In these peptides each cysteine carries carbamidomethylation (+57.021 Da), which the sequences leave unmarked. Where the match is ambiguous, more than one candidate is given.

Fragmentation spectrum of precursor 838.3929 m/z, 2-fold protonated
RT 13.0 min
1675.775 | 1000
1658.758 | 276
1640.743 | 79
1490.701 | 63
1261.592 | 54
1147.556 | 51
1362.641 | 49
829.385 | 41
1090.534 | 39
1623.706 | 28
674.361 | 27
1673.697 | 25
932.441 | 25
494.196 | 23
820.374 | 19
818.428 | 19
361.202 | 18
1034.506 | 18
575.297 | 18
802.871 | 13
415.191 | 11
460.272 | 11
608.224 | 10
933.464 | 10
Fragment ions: 361.20 = y3+, 460.27 = y4+, 575.30 = y5+, 674.36 = y6+, 818.43 = y8+, 1090.53 = y11+, 1147.56 = y12+, 1261.59 = y13+, 1362.64 = y14+, 1490.70 = y16+, 802.87 = y17++, 415.19 = b5+, 829.39 = prec-H2O++, 1675.78 = prec+
Assignment: ANGATNGGTNGSVDVDVK, firm, 99%
Mods: none | Mass error: -5.8 ppm | Explained intensity: 73% | Bond coverage: 11 of 17 | Measured neutral mass: 1674.771 Da

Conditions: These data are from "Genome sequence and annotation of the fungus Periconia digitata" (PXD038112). The sample under study is from Periconia digitata. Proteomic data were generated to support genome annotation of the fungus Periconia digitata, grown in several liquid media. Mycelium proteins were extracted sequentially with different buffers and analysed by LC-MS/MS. Digestion protease: trypsin. Run on timsTOF Pro.